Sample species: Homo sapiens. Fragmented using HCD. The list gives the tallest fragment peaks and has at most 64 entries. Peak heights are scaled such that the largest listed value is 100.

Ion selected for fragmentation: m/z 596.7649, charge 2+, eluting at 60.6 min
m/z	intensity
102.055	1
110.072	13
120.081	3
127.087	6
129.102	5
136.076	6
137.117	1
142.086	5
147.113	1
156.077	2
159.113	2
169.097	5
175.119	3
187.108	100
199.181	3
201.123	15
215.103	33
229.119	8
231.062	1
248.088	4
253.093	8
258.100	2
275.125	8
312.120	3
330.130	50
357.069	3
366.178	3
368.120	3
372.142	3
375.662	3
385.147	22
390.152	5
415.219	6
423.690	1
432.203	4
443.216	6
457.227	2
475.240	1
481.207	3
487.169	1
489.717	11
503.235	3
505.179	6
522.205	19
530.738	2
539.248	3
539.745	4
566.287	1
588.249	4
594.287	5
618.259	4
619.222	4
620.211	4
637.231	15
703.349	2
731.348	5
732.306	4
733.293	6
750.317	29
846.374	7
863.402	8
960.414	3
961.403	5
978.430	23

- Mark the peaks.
  y2+ +DN 248.088
y3+ +H 385.147
y4+ +H 522.205
y5+ +D 637.231
y6+ +I 750.317
y6++ 375.662
y7+ +I 863.402
y7++ 432.203
y8+ +D 978.430
y8++ 489.717
y9++ +V 539.248
b2+ +DV 215.103
b3+ +D 330.130
b4+ +I 443.216
b9++ 530.738
y2-NH3+ 231.062
y3-NH3+ 368.120
y4-NH3+ 505.179
y5-H2O+ 619.222
y5-NH3+ 620.211
y6-H2O+ 732.306
y6-NH3+ 733.293
y7-NH3+ 846.374
y7-NH3++ 423.690
y8-H2O+ 960.414
y8-NH3+ 961.403
y8-NH3++ 481.207
b3-H2O+ 312.120
a2+ 187.108
a4+ 415.219
precursor-NH3++ 588.249
int. DI-CO 201.123
int. DI 229.119
int. DH 253.093
int. HH 275.125
int. IDH 366.178
int. DHH 390.152
int. DIID 457.227
int. IDHH 503.235
immonium H 110.072

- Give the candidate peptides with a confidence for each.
  #1 DVDIIDHHDN	99%

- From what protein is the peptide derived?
  Filamin-A (FLNA, P21333), residues 922 to 931.

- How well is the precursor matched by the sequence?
  Calc. m/z 596.7651, error -0.3 ppm.

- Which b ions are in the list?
  b2, b3, b4 and b9.